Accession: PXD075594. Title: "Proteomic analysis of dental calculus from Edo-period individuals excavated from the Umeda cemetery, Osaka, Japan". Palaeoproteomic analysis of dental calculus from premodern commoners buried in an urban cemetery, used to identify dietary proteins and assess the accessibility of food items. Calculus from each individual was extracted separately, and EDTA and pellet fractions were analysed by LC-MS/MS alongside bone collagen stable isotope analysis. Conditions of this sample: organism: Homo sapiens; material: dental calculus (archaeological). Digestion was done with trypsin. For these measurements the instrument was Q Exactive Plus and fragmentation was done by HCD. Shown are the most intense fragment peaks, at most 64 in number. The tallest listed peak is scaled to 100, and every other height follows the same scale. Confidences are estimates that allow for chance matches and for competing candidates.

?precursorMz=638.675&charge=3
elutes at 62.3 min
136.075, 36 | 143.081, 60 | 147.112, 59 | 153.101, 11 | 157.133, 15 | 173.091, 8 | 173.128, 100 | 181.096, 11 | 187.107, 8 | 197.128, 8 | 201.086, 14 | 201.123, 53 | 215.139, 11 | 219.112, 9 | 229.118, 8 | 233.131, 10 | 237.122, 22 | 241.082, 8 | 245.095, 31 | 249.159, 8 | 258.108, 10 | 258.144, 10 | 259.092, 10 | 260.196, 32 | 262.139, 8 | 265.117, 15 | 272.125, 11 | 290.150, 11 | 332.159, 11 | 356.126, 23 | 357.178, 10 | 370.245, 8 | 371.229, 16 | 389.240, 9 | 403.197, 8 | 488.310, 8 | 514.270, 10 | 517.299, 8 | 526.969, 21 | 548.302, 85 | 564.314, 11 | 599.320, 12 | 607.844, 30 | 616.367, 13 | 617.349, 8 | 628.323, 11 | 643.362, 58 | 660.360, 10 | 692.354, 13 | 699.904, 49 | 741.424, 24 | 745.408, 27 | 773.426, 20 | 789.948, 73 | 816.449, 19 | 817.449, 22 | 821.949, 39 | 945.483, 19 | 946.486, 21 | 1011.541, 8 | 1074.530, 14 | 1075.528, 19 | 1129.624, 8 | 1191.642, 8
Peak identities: y1 +K at 147.112, y2 +L at 260.196, y4 +EQ at 517.299, y5 +V at 616.367, y10^2 at 607.844, y11^2 +A at 643.362, y12^2 +I at 699.904, y13^2 +M[+15.9949] at 773.426, y14^2 +P at 821.949, y14^3 at 548.302, b2 +AA at 143.081, b3 +E at 272.125, y3-H2O at 370.245, y3-NH3 at 371.229, y13-CH4SO^2 at 741.424, y14-CH4SO^2 at 789.948, VEQ internal at 357.178
Interpretation: AAEPM[+15.9949]IASQRQVVEQLK [secure]
Molecular formula: C81H140N24O27S
Calculated mass: 1913.0040 Da
Matched intensity: 44%
Order taken from the database: S8-V12, E14-Q15